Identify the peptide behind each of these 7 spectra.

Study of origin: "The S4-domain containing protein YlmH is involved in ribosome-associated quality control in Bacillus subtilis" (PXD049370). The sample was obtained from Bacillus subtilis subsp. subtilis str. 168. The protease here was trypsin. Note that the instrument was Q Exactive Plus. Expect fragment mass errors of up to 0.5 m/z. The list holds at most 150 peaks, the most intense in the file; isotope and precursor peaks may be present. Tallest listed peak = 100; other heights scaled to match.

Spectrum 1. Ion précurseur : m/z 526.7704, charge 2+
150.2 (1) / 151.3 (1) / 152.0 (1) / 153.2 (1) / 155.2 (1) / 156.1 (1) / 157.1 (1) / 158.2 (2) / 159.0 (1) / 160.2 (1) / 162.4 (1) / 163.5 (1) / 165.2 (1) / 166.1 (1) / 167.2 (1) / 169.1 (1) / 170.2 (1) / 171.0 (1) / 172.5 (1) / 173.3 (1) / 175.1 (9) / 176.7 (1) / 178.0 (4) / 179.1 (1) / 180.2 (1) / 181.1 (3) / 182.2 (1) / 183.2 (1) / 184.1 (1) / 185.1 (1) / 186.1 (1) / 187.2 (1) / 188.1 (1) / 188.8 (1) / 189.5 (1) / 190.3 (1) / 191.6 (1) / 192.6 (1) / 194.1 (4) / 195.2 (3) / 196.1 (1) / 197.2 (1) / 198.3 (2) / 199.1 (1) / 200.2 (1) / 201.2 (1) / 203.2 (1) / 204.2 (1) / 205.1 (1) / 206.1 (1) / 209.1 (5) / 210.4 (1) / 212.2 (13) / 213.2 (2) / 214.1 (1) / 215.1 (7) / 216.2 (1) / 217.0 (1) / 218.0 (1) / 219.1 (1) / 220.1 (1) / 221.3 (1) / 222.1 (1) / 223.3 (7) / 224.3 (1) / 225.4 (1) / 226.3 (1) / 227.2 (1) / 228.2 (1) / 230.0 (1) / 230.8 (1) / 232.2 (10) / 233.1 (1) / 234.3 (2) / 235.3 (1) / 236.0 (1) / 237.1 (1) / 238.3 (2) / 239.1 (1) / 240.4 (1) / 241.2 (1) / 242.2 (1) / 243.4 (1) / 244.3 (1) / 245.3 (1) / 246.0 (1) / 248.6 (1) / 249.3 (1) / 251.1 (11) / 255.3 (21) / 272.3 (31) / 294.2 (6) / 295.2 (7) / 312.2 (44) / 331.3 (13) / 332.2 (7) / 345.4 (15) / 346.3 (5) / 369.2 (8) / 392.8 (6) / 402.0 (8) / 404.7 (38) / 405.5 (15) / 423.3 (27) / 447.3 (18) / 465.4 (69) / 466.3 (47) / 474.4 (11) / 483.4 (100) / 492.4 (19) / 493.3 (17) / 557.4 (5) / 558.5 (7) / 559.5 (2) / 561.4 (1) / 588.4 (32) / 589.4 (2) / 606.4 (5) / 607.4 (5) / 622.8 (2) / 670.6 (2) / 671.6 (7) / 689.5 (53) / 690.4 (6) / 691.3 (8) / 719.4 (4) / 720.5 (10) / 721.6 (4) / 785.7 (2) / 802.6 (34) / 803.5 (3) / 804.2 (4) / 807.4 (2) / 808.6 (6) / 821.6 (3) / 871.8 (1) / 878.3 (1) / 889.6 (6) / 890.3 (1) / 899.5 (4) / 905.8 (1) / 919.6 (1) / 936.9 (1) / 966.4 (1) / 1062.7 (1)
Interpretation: YSITNEIGR
Certainty: 0.99
PTMs: none | Formula: C45H73N13O16 | Mass error: -3.4 ppm | Bonds covered: 8 of 8 | Protein match: Penicillin-binding protein 2A (pbpA, P54488) | Residues: 670-678
Peak identities: y(1)-NH3 at 158.2, y(1) at 175.1, y(2)-NH3 at 215.1, a(2) at 223.3, y(2) at 232.2, b(2) at 251.1, y(3) at 345.4, y(7)^2 at 402.0, b(4)-H2O at 447.3, b(4) at 465.4, y(4) at 474.4, y(5) at 588.4, y(5) M+1 at 589.4, y(6)-H2O at 671.6, y(6) at 689.5, b(6)-NH3 at 691.3, y(7) at 802.6, b(7) at 821.6, y(8) at 889.6

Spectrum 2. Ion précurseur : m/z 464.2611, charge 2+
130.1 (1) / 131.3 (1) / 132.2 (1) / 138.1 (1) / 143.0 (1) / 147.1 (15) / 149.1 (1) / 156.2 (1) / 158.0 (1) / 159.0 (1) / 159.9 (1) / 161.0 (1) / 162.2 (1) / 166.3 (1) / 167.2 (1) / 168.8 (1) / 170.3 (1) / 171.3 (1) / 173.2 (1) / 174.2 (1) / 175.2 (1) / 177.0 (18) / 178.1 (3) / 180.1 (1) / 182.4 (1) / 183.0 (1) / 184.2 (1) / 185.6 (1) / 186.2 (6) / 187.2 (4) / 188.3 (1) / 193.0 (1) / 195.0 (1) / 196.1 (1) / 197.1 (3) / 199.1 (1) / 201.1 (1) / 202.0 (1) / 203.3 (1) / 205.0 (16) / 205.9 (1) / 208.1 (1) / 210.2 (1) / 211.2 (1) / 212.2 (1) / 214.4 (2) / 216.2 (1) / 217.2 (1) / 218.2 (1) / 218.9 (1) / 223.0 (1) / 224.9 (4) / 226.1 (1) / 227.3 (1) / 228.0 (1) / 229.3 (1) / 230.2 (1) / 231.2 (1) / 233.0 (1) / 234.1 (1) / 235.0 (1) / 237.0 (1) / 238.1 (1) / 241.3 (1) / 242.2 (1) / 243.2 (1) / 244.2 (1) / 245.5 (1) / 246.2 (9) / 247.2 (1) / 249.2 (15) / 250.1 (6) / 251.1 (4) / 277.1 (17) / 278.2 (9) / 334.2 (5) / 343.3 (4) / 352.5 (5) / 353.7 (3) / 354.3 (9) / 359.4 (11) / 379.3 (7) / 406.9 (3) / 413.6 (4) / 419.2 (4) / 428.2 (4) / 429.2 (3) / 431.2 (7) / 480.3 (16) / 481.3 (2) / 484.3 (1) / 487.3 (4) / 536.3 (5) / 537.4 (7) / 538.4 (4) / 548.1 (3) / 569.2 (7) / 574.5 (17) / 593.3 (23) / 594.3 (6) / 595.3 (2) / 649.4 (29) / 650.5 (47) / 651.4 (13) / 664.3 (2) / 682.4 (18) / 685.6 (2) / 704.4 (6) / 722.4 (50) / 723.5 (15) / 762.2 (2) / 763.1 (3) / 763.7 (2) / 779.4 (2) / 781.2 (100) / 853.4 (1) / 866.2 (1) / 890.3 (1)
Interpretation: (pyro)-QLESQLVK
Certainty: 0.99
PTMs: cyclisation to pyroglutamate on the N-terminus | Formula: C41H70N10O14 | Mass error: +0.4 ppm | Bonds covered: 6 of 7 | Protein match: Protein translocase subunit SecY (secY, P16336) | Residues: 415-422
Peak identities: y(1) at 147.1, a(2) at 197.1, y(2) at 246.2, y(6)^2 at 352.5, b(3) at 354.3, y(3) at 359.4, y(4) at 487.3, b(5) at 569.2, y(5) at 574.5, b(6)-H2O at 664.3, b(6) at 682.4, y(6)-H2O at 685.6, b(7) at 781.2

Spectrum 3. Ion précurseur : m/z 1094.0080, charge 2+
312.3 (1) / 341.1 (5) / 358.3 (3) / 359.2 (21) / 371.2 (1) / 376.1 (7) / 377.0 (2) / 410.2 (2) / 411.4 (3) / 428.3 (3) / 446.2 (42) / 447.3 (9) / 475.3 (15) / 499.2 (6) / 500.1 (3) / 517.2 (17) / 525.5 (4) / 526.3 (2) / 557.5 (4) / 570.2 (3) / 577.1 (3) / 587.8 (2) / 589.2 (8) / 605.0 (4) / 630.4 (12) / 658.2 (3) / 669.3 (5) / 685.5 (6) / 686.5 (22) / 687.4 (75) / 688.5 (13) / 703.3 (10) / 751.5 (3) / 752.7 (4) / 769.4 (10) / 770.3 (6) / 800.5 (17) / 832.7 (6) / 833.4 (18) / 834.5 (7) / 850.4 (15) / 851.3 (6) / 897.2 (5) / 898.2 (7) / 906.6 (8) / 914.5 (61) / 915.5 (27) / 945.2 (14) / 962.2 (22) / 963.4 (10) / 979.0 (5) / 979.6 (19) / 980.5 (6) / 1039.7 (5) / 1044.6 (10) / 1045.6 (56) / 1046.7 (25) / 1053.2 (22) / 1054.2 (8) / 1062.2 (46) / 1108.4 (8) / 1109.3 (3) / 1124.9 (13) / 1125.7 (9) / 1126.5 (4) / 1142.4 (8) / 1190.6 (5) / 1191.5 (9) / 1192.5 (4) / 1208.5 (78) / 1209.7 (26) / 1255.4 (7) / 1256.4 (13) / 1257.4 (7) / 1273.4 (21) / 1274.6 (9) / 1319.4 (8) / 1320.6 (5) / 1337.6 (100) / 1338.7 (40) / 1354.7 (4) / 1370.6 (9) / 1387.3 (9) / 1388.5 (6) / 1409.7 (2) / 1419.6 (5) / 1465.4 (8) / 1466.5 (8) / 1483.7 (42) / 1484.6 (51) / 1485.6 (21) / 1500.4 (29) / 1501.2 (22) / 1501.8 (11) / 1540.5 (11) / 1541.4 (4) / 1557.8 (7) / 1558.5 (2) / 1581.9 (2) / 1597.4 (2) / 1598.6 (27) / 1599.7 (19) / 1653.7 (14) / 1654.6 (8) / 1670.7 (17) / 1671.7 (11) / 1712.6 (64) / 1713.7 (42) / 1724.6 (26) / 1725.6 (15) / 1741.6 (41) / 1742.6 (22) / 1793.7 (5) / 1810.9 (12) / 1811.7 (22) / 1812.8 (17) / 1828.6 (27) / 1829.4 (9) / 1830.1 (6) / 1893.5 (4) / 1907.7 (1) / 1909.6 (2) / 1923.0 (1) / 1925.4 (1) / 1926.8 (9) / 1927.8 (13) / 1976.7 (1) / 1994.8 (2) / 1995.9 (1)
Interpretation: M(ox)LDVNNFEYMNIGLASPDK
Certainty: 0.99
PTMs: oxidation on M1 | Formula: C95H147N23O32S2 | Mass error: -0.4 ppm | Bonds covered: 15 of 18 | Protein match: DNA-directed RNA polymerase subunit beta' (rpoC, P37871) | Residues: 1-19
Peak identities: y(3)-H2O at 341.1, y(3) at 359.2, b(3) at 376.1, b(3) M+1 at 377.0, y(4) at 446.2, y(4) M+1 at 447.3, b(4) at 475.3, y(5)-H2O at 499.2, y(5) at 517.2, b(5) at 589.2, y(6) at 630.4, y(7) at 687.4, y(7) M+1 at 688.5, b(6) at 703.3, y(8) at 800.5, b(7)-NH3 at 833.4, b(7)-NH3 M+1 at 834.5, b(7) at 850.4, b(7) M+1 at 851.3, y(16)^2 at 906.6, y(9) at 914.5, y(9) M+1 at 915.5, b(8)-NH3 at 962.2, b(8)-NH3 M+1 at 963.4, y(10) at 1045.6, y(10) M+1 at 1046.7, b(9) at 1142.4, y(11)-H2O at 1190.6, y(11)-NH3 at 1191.5, y(11)-NH3 M+1 at 1192.5, y(11) at 1208.5, b(10)-H2O at 1255.4, b(10)-NH3 at 1256.4, b(10)-NH3 M+1 at 1257.4, b(10) at 1273.4, b(10) M+1 at 1274.6, y(12) at 1337.6, y(12) M+1 at 1338.7, b(11)-NH3 at 1370.6, b(11) at 1387.3, b(11) M+1 at 1388.5, y(13) at 1484.6, y(13) M+1 at 1485.6, b(12) at 1500.4, b(13)-NH3 at 1540.5, b(13)-NH3 M+1 at 1541.4, b(13) at 1557.8, y(14) at 1598.6, y(14) M+1 at 1599.7, b(14)-NH3 at 1653.7, b(14)-NH3 M+1 at 1654.6, b(14) at 1670.7, b(14) M+1 at 1671.7, y(15) at 1712.6, y(15) M+1 at 1713.7, b(15)-NH3 at 1724.6, b(15)-NH3 M+1 at 1725.6, b(15) at 1741.6, b(15) M+1 at 1742.6, y(16)-H2O at 1793.7, b(16)-H2O at 1810.9, y(16) or b(16)-NH3 at 1811.7, b(16) at 1828.6, b(16) M+1 at 1829.4, b(17)-H2O at 1907.7, y(17) at 1926.8, y(17) M+1 at 1927.8

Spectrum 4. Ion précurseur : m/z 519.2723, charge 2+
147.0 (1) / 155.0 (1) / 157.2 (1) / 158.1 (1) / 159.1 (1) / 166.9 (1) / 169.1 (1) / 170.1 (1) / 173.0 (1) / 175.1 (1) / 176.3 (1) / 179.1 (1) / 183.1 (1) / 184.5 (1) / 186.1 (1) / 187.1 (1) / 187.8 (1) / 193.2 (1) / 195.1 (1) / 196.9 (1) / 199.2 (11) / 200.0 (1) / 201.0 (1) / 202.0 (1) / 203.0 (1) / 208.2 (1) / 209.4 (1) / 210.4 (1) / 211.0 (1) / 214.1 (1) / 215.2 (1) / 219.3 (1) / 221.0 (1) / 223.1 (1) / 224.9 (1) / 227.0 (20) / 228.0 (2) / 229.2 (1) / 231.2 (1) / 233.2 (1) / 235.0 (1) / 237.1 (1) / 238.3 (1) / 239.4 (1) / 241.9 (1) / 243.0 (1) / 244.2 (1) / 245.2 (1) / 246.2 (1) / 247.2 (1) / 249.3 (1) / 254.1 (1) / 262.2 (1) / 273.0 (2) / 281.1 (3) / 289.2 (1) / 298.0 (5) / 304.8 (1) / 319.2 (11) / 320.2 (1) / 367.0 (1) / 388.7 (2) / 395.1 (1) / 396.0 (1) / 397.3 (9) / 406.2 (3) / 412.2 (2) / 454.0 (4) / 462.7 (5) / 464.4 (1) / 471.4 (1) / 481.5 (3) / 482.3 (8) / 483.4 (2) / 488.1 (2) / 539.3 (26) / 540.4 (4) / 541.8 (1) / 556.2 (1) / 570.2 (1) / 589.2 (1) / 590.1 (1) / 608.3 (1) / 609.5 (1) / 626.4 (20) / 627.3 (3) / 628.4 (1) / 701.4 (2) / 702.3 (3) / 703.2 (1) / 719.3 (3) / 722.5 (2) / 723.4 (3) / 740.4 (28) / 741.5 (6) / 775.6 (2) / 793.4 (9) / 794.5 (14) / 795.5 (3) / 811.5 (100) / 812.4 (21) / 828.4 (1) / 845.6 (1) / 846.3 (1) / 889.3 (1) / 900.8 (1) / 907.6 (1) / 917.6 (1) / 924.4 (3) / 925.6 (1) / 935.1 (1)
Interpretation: LLANSGYGSR
Certainty: 0.99
PTMs: none | Formula: C44H72N14O15 | Mass error: -0.1 ppm | Bonds covered: 7 of 9 | Protein match: Uncharacterized RNA pseudouridine synthase YtzG (ytzG, O32068) | Residues: 6-15
Peak identities: a(2) at 199.2, b(2) at 227.0, y(3) at 319.2, y(8)-H2O^2 at 397.3, y(8)^2 at 406.2, b(4) at 412.2, y(9)^2 at 462.7, y(4) at 482.3, y(4) M+1 at 483.4, y(5) at 539.3, y(5) M+1 at 540.4, y(6) at 626.4, y(6) M+1 at 627.3, b(7)-NH3 at 702.3, b(7)-NH3 M+1 at 703.2, b(7) at 719.3, y(7)-H2O at 722.5, y(7)-NH3 at 723.4, y(7) at 740.4, y(7) M+1 at 741.5, y(8)-H2O at 793.4, y(8)-NH3 at 794.5, y(8)-NH3 M+1 at 795.5, y(8) at 811.5, y(8) M+1 at 812.4, y(9) at 924.4, y(9) M+1 at 925.6

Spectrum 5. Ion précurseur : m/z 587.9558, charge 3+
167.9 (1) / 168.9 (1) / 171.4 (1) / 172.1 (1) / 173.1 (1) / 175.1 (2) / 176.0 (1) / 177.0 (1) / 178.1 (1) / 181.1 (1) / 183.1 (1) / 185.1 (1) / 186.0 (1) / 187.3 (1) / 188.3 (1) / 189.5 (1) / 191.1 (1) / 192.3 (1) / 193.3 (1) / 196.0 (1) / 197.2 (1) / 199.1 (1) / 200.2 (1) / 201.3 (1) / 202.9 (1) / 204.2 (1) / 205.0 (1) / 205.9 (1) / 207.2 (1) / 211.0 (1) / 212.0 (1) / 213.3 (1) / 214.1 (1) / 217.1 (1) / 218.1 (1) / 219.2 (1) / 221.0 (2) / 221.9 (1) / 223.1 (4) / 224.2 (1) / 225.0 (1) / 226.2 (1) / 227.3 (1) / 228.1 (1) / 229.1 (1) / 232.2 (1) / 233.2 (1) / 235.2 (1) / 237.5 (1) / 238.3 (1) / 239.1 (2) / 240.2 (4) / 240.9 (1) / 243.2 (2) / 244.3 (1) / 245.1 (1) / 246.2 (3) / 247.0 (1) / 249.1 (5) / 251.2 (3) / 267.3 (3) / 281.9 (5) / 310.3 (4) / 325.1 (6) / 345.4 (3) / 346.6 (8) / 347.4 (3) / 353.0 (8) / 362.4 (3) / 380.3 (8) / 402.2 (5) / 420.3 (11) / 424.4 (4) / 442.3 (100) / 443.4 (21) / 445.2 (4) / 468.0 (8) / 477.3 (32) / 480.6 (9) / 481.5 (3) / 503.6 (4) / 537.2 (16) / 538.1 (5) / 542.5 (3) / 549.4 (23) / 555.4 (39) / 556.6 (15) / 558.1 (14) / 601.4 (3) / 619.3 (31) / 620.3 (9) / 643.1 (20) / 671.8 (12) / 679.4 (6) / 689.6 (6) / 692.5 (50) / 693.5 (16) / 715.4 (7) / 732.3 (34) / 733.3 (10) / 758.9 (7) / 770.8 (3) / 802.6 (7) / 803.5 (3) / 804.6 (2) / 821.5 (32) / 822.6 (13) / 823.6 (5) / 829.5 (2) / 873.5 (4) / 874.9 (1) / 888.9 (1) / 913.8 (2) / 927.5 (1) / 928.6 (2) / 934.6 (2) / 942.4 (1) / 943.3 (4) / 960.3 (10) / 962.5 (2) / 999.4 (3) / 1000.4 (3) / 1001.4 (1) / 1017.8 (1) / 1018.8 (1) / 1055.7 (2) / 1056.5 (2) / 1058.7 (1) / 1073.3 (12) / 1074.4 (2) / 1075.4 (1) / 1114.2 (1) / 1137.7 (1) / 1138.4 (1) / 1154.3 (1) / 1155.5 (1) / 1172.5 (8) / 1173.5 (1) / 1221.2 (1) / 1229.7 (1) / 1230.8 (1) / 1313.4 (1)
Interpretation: NMDGNM(ox)PLALVIGSEGK
Certainty: 0.95
Other candidates: NM(ox)DGNMPLALVIGSEGK (prob. 0.05)
The site of the modification is ambiguous.
PTMs: oxidation on M6 | Formula: C73H124N20O26S2 | Mass error: +1.1 ppm | Bonds covered: 9 of 16 | Protein match: Putative TrmH family tRNA/rRNA methyltransferase YacO (yacO, Q06753) | Residues: 186-202
Peak identities under the best match: b(2) at 246.2, y(7)^2 at 345.4, y(4) at 420.3, b(8)^2 at 445.2, y(5) at 477.3, b(9)^2 at 480.6, b(10)^2 at 537.2, y(11)^2 at 542.5, b(12)^2 at 643.1, b(13)^2 at 671.8, y(14)-H2O^2 at 692.5, b(14)^2 at 715.4, y(15)^2 at 758.9, y(8) at 802.6, y(8) M+1 at 803.5, y(9) at 873.5, b(9)-NH3 at 943.3, b(9) at 960.3, b(10) at 1073.3, b(10) M+1 at 1074.4, b(11) at 1172.5, b(11) M+1 at 1173.5

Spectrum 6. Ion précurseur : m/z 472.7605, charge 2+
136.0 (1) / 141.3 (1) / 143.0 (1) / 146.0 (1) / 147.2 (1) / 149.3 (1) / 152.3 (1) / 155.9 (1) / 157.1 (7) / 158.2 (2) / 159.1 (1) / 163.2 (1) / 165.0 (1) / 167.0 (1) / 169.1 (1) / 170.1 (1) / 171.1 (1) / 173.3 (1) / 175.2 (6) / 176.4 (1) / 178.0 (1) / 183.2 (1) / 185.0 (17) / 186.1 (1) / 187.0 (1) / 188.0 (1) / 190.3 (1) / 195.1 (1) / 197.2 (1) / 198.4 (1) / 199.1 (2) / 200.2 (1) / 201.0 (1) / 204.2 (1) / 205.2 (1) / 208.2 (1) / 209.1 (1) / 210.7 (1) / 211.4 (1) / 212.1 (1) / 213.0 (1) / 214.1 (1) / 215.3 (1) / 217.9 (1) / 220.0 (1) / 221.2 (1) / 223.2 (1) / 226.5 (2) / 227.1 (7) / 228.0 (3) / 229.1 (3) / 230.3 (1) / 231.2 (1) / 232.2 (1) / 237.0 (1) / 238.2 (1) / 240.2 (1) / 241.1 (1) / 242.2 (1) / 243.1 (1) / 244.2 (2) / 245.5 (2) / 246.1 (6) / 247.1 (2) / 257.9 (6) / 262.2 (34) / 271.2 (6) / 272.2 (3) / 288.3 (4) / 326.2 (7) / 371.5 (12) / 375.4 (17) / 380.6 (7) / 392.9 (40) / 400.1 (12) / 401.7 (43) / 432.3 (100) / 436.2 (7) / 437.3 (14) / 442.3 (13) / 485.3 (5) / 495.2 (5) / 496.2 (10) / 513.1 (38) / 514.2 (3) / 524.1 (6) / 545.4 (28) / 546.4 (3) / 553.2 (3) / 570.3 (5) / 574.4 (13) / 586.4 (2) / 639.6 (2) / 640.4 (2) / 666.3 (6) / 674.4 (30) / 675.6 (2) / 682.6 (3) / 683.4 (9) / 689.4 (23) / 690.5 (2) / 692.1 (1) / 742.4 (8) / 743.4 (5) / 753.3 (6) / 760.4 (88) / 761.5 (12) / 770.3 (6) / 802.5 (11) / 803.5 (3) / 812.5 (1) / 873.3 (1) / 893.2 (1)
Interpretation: AAQELGISR
Certainty: 0.99
PTMs: none | Formula: C39H69N13O14 | Mass error: -2.4 ppm | Bonds covered: 8 of 8 | Protein match: Transcriptional activator RocR (rocR, P38022) | Residues: 437-445
Peak identities: y(1)-H2O at 157.1, y(1) at 175.2, y(2) at 262.2, b(3) at 271.2, y(3) at 375.4, y(7)-H2O^2 at 392.9, b(4) at 400.1, y(7)^2 at 401.7, y(4) at 432.3, y(8)^2 at 437.3, a(5) at 485.3, b(5)-H2O at 495.2, b(5)-NH3 at 496.2, y(5) at 545.4, y(5) M+1 at 546.4, b(6)-NH3 at 553.2, b(6) at 570.3, b(7)-NH3 at 666.3, y(6) at 674.4, y(6) M+1 at 675.6, b(7) at 683.4, a(8) at 742.4, b(8)-NH3 at 753.3, b(8) at 770.3, y(7) at 802.5, y(7) M+1 at 803.5

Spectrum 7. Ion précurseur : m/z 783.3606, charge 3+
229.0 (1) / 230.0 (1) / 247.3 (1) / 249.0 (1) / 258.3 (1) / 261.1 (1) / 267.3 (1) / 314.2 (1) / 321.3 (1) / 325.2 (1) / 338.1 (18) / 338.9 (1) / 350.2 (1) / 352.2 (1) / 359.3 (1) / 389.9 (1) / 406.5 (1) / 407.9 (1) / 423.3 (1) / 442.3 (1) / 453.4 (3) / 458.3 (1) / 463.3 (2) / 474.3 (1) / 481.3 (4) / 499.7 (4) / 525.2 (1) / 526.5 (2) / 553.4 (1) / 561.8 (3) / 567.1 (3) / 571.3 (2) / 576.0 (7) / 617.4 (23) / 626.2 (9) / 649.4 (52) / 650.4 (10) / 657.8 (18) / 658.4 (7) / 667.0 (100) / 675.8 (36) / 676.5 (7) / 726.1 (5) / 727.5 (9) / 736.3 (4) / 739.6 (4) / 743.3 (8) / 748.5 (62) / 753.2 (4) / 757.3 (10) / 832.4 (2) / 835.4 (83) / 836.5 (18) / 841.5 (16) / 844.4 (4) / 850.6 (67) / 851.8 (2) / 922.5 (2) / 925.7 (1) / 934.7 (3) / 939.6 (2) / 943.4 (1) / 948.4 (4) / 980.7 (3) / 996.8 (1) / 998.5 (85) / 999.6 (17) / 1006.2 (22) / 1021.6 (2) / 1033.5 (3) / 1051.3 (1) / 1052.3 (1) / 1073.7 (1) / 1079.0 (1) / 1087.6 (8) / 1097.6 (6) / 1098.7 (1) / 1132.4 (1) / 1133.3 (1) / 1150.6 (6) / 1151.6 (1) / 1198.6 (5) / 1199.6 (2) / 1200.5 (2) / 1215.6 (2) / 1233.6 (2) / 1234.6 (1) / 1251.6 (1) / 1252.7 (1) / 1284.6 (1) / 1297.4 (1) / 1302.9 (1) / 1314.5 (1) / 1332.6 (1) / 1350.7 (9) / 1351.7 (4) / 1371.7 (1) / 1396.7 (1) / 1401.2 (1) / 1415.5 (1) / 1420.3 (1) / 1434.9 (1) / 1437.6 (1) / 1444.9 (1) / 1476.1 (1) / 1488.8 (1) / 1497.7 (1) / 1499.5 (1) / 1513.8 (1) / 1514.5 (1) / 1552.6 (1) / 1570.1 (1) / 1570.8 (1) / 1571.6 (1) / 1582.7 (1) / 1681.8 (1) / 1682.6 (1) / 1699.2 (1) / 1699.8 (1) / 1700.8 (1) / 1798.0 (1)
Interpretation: EHVDPDTQEVTVYGEPVDYR
Certainty: 0.99
PTMs: none | Formula: C102H150N26O38 | Mass error: -0.2 ppm | Bonds covered: 10 of 19 | Protein match: Uncharacterized RNA pseudouridine synthase YtzG (ytzG, O32068) | Residues: 39-58
Peak identities: y(2) or a(3) at 338.1, b(4) at 481.3, y(8)^2 at 499.7, b(10)^2 at 576.0, b(11)-H2O^2 at 617.4, b(11)^2 at 626.2, y(5) at 649.4, y(5) M+1 at 650.4, b(12)-H2O^2 at 667.0, b(12)^2 at 675.8, b(13)-H2O^2 at 748.5, b(13)^2 at 757.3, y(7) at 835.4, y(7) M+1 at 836.5, b(15)-H2O^2 at 841.5, b(15)^2 at 850.6, b(8) at 922.5, y(16)^2 at 934.7, b(17)-H2O^2 at 939.6, b(17)^2 at 948.4, y(8) at 998.5, y(8) M+1 at 999.6, b(18)^2 at 1006.2, b(9)-H2O at 1033.5, b(19)^2 at 1087.6, y(9) at 1097.6, y(9) M+1 at 1098.7, b(10) at 1150.6, b(10) M+1 at 1151.6, y(10) at 1198.6, y(10) M+1 at 1199.6, b(11)-H2O at 1233.6, b(11)-H2O M+1 at 1234.6, b(12) at 1350.7, b(12) M+1 at 1351.7